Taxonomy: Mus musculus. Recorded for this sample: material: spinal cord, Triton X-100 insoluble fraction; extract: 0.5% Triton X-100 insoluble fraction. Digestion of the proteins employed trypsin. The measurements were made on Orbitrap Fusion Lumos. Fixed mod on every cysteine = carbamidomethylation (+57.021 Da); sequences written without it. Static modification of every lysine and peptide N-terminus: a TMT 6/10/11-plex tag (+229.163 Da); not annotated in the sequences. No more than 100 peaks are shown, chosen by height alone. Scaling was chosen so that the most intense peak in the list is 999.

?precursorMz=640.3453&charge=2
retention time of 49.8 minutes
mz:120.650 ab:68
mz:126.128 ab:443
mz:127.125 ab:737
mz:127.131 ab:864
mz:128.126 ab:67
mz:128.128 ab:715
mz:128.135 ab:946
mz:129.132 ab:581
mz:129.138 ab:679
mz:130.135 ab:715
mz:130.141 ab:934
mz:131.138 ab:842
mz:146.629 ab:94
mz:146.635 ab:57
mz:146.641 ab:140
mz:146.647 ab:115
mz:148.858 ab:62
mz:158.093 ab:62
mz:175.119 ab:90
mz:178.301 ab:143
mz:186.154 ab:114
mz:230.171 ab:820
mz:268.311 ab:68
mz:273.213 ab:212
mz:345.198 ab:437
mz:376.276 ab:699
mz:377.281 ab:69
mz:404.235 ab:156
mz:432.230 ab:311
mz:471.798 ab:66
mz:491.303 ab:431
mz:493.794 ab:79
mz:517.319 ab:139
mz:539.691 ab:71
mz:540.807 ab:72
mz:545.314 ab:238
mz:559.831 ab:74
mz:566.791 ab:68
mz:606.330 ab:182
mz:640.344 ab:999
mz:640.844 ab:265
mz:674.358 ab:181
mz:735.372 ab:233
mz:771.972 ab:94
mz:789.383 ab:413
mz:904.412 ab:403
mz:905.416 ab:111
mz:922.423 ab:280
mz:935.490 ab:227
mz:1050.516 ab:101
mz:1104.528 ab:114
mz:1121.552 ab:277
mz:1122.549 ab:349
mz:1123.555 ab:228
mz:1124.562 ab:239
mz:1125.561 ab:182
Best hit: DSLEDDK
Posterior probability: 0.99
PTMs: only the fixed ones
Precursor mass error: +4.0 ppm
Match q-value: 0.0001
From protein: Phospholipase DDHD1 (Ddhd1, Q80YA3)
Position in protein: 426-432
Protein's organism: Mus musculus
Order not fixed by the main ion series: none
Identified fragments:
y1 +K	376.276
y2 +D	491.303
y3 +D	606.330
y4 +E	735.372
y6 +SL	935.490
b1 +D	345.198
b2 +S	432.230
b3 +L	545.314
b4 +E	674.358
b5 +D	789.383
b6 +D	904.412
a2	404.235
a3	517.319
precursor^2	640.344
whole tag	230.171
reporter ion	126.128
reporter ion	127.125
reporter ion	127.131
reporter ion	128.126
reporter ion	128.128
reporter ion	128.135
reporter ion	129.132
reporter ion	129.138
reporter ion	130.135
reporter ion	130.141
reporter ion	131.138
y1+i	377.281
precursor^2+i	640.844
b6+i	905.416